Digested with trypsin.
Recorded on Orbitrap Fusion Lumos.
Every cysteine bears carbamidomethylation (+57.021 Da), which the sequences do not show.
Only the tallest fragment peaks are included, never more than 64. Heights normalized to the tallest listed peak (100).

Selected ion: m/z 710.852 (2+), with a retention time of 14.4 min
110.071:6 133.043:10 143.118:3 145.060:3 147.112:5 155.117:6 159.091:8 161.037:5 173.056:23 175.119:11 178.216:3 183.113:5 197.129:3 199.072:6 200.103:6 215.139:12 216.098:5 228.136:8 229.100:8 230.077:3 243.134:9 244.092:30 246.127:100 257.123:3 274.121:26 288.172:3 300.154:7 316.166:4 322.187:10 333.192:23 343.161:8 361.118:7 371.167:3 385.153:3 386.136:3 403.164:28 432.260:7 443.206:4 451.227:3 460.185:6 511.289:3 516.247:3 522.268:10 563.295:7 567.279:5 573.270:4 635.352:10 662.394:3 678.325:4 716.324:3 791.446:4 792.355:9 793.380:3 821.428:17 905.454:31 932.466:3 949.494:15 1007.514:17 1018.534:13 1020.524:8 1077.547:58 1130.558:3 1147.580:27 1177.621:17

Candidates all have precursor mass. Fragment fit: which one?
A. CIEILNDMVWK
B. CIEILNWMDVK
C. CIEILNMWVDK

The answer is CIEILNDMVWK, option A.

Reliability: confident
Annotation:
133.043 → a1
147.112 → y1
159.091 → imm(W)
215.139 → int IE-28
228.136 → int LN
230.077 → int ND
243.134 → int IE
246.127 → a2
274.121 → b2
316.166 → y2-17
333.192 → y2
343.161 → int LND
361.118 → int NDM
385.153 → b3-18
403.164 → b3
432.260 → y3
460.185 → int NDMV
516.247 → b4
563.295 → y4
678.325 → y5
905.454 → y7
1018.534 → y8
1130.558 → y9-17
1147.580 → y9